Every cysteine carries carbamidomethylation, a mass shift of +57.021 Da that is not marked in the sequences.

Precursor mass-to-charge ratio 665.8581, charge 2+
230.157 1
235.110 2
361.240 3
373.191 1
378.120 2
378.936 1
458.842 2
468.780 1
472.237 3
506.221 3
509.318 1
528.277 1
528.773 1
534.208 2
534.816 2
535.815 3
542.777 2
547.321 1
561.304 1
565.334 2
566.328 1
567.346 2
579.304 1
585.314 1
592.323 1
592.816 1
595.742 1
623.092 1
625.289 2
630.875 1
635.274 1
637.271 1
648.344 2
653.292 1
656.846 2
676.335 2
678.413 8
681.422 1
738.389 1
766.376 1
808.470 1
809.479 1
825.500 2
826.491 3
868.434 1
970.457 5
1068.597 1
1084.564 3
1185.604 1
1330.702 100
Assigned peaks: y3 +ITK at 361.240, y5 +GF at 565.334, y6 +L at 678.413, y7 +F at 825.500, y9 +DK at 1068.597, y9++ at 534.816, y10++ +D at 592.323, b4 at 506.221, b5 +F at 653.292, b6 +L at 766.376, b8 +GF at 970.457, y5-H2O at 547.321, y7-NH3 at 808.470, y8-NH3++ at 468.780, b5-H2O at 635.274, a2 at 235.110, prec-H2O++ at 656.846, prec at 1330.702, y7-NH3 isotope at 809.479
Proposed sequence: FDDKFLGFITK
Confidence in the match: very high, 99%
Modified residues: none
Chemical formula: C65H95N13O17
Precursor error: +3.6 ppm
Share of listed intensity explained: 74%
Backbone bonds with an ion: 6 of 10
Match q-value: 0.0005
Source protein: TonB-dependent receptor (CCNA_01021, A0A0H3C6A4)
Position in protein: 530-540
Precursor neutral mass: 1329.702 Da
Residues the ladder does not order: D3-K4, G7-F8, I9-K11

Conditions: The biological source of the sample is Caulobacter vibrioides NA1000. Conditions of this sample: strain: NA1000; medium: PYE. Protease for the digest: trypsin. Note that the instrument was timsTOF Pro.